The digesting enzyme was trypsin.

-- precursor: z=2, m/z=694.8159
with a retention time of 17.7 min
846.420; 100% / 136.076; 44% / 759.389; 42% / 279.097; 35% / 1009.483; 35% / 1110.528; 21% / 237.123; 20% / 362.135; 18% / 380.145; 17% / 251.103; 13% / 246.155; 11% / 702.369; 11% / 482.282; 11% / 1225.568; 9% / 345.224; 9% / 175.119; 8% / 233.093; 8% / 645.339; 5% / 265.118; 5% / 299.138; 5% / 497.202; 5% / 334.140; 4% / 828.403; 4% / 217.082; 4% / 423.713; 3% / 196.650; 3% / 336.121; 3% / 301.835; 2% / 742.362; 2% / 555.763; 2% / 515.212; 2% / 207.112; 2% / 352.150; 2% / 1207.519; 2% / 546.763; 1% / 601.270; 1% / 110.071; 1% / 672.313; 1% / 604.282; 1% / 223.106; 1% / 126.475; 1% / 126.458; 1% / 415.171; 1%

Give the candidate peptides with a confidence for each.
YDTYSGGYHVAR
Estimated confidence: 0.99
Alternatives: none

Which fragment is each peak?
110.071 Imm-H
136.076 Imm-Y
175.119 y1
217.082 internal DT
237.123 internal TY-CO
246.155 y2
251.103 a2
265.118 internal TY
279.097 b2
345.224 y3
352.150 a3
362.135 b3-H2O
380.145 b3
415.171 internal GGYH
423.713 y8 2+
482.282 y4
546.763 y10-H2O 2+
555.763 y10 2+
604.282 y11-H2O 2+
645.339 y5
702.369 y6
742.362 y7-NH3
759.389 y7
828.403 y8-H2O
846.420 y8
1009.483 y9
1110.528 y10
1225.568 y11

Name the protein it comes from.
AB hydrolase-1 domain-containing protein (SMACR_09322, A0A8S8ZMF7), residues 207 to 218.

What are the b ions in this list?
b2 and b3.